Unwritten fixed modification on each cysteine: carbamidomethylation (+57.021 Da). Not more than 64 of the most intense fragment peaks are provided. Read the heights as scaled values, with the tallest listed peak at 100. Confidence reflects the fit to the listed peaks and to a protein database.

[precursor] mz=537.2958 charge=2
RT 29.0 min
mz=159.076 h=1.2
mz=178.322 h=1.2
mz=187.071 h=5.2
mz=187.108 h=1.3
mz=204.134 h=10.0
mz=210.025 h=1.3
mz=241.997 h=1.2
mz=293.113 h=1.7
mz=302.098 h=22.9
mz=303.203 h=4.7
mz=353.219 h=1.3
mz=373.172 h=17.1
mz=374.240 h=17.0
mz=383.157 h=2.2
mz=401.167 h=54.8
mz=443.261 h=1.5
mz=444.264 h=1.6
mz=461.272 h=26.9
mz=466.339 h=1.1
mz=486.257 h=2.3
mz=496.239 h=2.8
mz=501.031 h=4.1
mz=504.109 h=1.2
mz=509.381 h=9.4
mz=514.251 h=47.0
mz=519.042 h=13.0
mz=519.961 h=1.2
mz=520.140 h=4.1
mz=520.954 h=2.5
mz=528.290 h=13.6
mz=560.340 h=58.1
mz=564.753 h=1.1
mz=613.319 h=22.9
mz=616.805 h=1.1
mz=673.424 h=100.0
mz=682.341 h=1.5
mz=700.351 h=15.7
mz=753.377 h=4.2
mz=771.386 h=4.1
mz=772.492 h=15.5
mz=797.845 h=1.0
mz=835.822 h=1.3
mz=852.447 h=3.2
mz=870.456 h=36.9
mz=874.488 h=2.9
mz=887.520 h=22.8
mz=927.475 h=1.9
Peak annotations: y2 +GK 204.134, y3 +V 303.203, y4 +A 374.240, y5 +S 461.272, y6 +V 560.340, y7 +I 673.424, y8 +V 772.492, y9 +D 887.520, y9++ 444.264, b2 +DA 187.071, b3 +D 302.098, b4 +V 401.167, b5 +I 514.251, b6 +V 613.319, b7 +S 700.351, b8 +A 771.386, b9 +V 870.456, b10 +G 927.475, y2-NH3 187.108, y5-H2O 443.261, b4-H2O 383.157, b5-H2O 496.239, b7-H2O 682.341, b8-H2O 753.377, b9-H2O 852.447, a2 159.076, a4 373.172, a5 486.257, precursor-H2O++ 528.290
Proposed sequence: DADVIVSAVGK
Confidence: high, 99%
Modifications: none
Formula: C46H80N12O17
Calculated monoisotopic mass: 1072.5764 Da
Precursor error: +0.6 ppm
Explained intensity: 91%
Backbone bonds with an ion: 9 of 10
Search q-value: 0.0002
Observed mass: 1072.577 Da

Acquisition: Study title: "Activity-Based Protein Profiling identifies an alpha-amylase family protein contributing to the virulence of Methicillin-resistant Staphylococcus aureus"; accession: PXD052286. The sample was taken from Staphylococcus aureus. Activity-based protein profiling was used to find active retaining glycosidases in methicillin-resistant Staphylococcus aureus as possible drug targets. Live USA300 JE2 cells were labelled with a cocktail of three biotinylated glycosidase probes or with DMSO vehicle, in three biological replicates, and the probe-bound proteins were enriched on streptavidin and identified by LC-MS/MS. Candidate enzymes were then tested by CRISPRi silencing for growth, biofilm formation and virulence. Conditions of this sample: strain: USA300 JE2; material: cells; medium: tryptic soy agar with 100 mM MgCl2; time: 24 h growth; extract: streptavidin enrichment of probe-labelled proteins. The proteins had been digested by trypsin. Spectra were recorded on LTQ Orbitrap using CID fragmentation.